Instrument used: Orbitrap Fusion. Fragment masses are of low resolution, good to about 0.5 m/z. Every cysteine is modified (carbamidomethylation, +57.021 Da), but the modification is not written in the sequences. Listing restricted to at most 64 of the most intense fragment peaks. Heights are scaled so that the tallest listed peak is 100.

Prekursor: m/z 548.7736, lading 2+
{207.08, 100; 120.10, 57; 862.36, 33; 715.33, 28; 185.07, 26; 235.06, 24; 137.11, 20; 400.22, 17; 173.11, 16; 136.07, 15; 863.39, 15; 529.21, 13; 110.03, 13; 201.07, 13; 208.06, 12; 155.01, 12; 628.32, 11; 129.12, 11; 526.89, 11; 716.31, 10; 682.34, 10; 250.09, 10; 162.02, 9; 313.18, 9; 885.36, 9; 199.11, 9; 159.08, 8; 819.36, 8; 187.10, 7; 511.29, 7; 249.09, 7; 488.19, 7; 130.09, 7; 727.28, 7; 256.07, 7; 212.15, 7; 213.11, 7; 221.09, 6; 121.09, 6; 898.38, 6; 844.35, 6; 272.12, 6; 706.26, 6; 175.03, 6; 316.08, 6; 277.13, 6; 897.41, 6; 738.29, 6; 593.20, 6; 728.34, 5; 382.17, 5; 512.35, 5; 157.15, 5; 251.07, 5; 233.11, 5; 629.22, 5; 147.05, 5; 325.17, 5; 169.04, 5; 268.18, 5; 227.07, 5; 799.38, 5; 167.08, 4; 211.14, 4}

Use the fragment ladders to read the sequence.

Precursor m/z = 548.7736, charge = 2+, neutral mass = 1095.533 Da.

The y ions, taken from the C-terminus, build up from water plus a proton (19.018):
y(n) 155.01: +135.99 = residues not identified by this step
y(n) 313.18: +158.17 = maybe A + S, or G + T; order not shown
y(n) 400.22: +87.04 = S
y(n) 529.21: +128.99 = E
y(n) 628.32: +99.11 = V
y(n) 715.33: +87.01 = S
y(n) 862.36: +147.03 = F
Last y -> MH+ (whole peptide): 234.18 = maybe A + Y, or F + S, or H + P, or M(+15.99) + S; order not shown

Reading, N- to C-terminus: (234.18 Da)FSVES(158.17 Da)(135.99 Da) (unresolved stretches are given as masses).

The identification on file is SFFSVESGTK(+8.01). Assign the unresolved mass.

SF accounts for the 234.18 gap (calc. 234.100).
GT accounts for the 158.17 gap (calc. 158.069).
K(+8.01) accounts for the 135.99 gap (calc. 136.109).
Calculated mass 1095.533 Da; observed 1095.533 Da.

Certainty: 0.99
Fragment ions:
mz,ion
155.01,y1
313.18,y3
400.22,y4
529.21,y5
628.32,y6
715.33,y7
862.36,y8
235.06,b2
137.11,y1-H2O
511.29,y5-H2O
844.35,y8-H2O
207.08,a2
120.10,Imm-F
629.22,y6 isotope
716.31,y7 isotope
863.39,y8 isotope